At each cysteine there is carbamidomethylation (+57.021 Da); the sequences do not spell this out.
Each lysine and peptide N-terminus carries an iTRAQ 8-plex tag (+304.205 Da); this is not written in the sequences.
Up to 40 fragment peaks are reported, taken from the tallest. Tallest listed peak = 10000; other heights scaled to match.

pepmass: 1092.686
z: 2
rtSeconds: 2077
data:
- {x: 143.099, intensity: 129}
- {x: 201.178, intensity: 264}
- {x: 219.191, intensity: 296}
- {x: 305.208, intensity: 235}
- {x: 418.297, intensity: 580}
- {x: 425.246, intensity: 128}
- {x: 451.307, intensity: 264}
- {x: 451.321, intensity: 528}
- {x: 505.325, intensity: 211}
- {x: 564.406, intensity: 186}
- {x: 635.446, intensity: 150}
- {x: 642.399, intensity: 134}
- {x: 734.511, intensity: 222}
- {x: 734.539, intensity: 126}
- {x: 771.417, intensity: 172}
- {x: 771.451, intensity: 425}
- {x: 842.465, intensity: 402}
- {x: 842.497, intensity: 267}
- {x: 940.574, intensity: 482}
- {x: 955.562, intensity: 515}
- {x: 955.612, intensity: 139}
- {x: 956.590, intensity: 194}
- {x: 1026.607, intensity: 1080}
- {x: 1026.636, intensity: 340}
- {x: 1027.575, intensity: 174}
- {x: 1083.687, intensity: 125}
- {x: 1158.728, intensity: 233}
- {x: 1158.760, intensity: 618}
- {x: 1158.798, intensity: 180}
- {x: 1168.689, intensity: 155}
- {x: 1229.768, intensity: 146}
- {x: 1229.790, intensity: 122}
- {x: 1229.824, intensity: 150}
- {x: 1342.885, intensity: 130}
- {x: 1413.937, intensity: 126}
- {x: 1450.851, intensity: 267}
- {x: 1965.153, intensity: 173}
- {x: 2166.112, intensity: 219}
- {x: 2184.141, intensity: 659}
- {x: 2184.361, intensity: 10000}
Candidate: LSHEALAPLVDVALK
Assignment confidence: 0.99
Close rivals: none
Calculated monoisotopic mass: 2183.3139 Da
Explained intensity: 24%
Cleavages seen: 11 of 14
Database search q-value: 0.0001
Protein match: phosphoglucomutase (alpha-D-glucose-1,6-bisphosphate-dependent) (Ahy_A05g022320, A0A444Z2W0)
Organism: Arachis hypogaea
Observed mass: 2183.357 Da
Residues the ladder does not order: P8-D11
Peak assignments:
418.297,b(1)
451.321,y(1)
505.325,b(2)
564.406,y(2)
635.446,y(3)
642.399,b(3)
734.511,y(4)
771.417,b(4)
842.465,b(5)
955.562,b(6)
1026.607,b(7)
1158.728,y(8)
1229.768,y(9)
1342.885,y(10)
1450.851,b(11)

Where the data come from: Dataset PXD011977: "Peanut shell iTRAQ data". The biological material was derived from Arachis hypogaea. Recorded for this sample: run type: fraction series; material: shell; extract: high-pH reversed-phase peptide fraction; itraq channels: mixed treatment conditions. Proteolytic enzyme: trypsin. The instrument in this experiment was TripleTOF 5600.